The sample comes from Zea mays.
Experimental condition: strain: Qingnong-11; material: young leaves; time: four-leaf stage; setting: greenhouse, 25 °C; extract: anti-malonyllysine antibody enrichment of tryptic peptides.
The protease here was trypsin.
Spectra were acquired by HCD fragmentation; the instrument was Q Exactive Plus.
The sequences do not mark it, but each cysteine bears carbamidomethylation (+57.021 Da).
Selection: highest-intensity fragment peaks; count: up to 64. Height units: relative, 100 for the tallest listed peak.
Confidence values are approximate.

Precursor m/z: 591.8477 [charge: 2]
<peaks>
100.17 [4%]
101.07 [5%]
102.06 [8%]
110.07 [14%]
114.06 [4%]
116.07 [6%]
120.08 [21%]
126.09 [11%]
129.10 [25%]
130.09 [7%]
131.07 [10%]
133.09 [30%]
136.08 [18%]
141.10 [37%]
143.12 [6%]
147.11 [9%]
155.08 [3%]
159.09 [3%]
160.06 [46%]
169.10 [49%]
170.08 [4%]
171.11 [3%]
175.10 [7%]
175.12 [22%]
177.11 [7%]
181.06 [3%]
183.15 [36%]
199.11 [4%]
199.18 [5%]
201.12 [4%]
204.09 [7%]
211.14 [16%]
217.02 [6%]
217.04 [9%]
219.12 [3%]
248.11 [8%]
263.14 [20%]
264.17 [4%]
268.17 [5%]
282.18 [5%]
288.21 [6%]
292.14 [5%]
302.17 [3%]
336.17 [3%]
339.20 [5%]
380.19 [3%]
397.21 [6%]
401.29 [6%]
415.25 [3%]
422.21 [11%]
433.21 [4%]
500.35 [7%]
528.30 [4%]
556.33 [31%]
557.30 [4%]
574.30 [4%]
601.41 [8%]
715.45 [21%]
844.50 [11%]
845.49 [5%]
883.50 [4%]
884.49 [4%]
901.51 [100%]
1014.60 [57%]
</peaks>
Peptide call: APLGENTVLLR
Reliability: confident
Modifications: none
Calculated monoisotopic mass: 1181.6768 Da
Precursor neutral mass: 1181.681 Da
Peak assignments: immonium E (102.06), a2+ (141.10), internal LG-CO (143.12), b2+ (169.10), internal LG (171.11), y1+ (175.12), internal PL-CO (183.15), internal TV (201.12), internal PL (211.14), b3-H2O+ (264.17), internal PLG (268.17), b3+ (282.18), y2+ (288.21), b4+ (339.20), internal PLGE (397.21), y3+ (401.29), y4+ (500.35), y10++ (556.33), y5+ (601.41), y6+ (715.45), y7+ (844.50), y7+ M+1 (845.49), y8-H2O+ (883.50), y8-NH3+ (884.49), y8+ (901.51), y9+ (1014.60)